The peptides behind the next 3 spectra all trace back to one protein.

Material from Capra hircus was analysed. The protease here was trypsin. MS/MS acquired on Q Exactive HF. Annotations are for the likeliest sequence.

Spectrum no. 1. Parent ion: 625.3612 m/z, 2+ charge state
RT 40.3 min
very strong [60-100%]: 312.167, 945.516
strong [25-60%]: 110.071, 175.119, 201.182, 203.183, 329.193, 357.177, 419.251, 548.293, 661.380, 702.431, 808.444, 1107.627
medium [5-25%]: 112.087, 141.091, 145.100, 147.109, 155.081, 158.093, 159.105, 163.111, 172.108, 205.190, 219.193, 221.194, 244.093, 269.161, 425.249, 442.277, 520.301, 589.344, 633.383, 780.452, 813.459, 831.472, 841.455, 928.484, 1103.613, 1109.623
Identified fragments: 175.119 = y1+; 329.193 = y3+; 442.277 = y4+; 589.344 = y5+; 702.431 = y6+; 831.472 = y7+; 419.251 = b1+; 548.293 = b2+; 661.380 = b3+; 808.444 = b4+; 158.093 = y1-NH3+; 312.167 = y3-NH3+; 425.249 = y4-NH3+; 813.459 = y7-H2O+; 520.301 = a2+; 633.383 = a3+; 780.452 = a4+; 155.081 = PG internal; 112.087 = immonium R-NH3
Best hit: [iTRAQ8plex]-NELFLPGR
Match probability: 0.99

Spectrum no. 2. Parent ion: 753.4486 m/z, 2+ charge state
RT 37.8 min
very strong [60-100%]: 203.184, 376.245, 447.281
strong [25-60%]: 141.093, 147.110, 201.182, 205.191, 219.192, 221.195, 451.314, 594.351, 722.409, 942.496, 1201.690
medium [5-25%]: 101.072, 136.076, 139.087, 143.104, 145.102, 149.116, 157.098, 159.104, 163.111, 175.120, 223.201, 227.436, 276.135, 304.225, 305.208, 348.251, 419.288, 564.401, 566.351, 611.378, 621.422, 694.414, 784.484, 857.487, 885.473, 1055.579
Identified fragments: 451.314 = y1+; 564.401 = y2+; 621.422 = y3+; 784.484 = y4+; 376.245 = b1+; 447.281 = b2+; 594.351 = b3+; 722.409 = b4+; 885.473 = b5+; 942.496 = b6+; 1055.579 = b7+; 348.251 = a1+; 419.288 = a2+; 566.351 = a3+; 694.414 = a4+; 276.135 = FQ internal; 101.072 = immonium Q; 136.076 = immonium Y
Best hit: [iTRAQ8plex]-AAFQYGIK[iTRAQ8plex]
Match probability: 0.99

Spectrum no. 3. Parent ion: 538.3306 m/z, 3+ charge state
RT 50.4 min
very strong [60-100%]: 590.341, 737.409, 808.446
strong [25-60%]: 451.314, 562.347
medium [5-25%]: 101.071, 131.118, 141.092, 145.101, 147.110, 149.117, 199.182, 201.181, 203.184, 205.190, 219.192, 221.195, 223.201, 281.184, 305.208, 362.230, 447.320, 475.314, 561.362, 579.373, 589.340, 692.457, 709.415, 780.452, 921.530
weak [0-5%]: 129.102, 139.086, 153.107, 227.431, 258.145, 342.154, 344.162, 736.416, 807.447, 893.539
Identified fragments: 451.314 = y1+; 579.373 = y2+; 692.457 = y3+; 362.230 = b1+; 475.314 = b2+; 590.341 = b3+; 737.409 = b4+; 808.446 = b5+; 921.530 = b6+; 561.362 = y2-H2O+; 447.320 = a2+; 562.347 = a3+; 709.415 = a4+; 780.452 = a5+; 893.539 = a6+; 101.071 = immonium Q; 305.208 = intact tag
Best hit: [iTRAQ8plex]-GLDFALLQK[iTRAQ8plex]
Match probability: 0.99

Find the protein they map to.
IK cytokine (IK, A0A8C2QXK7).

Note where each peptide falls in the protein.
GLDFALLQK (403-411), NELFLPGR (467-474), AAFQYGIK (740-747).

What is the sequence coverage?
covered=25; length=795 residues; coverage=3%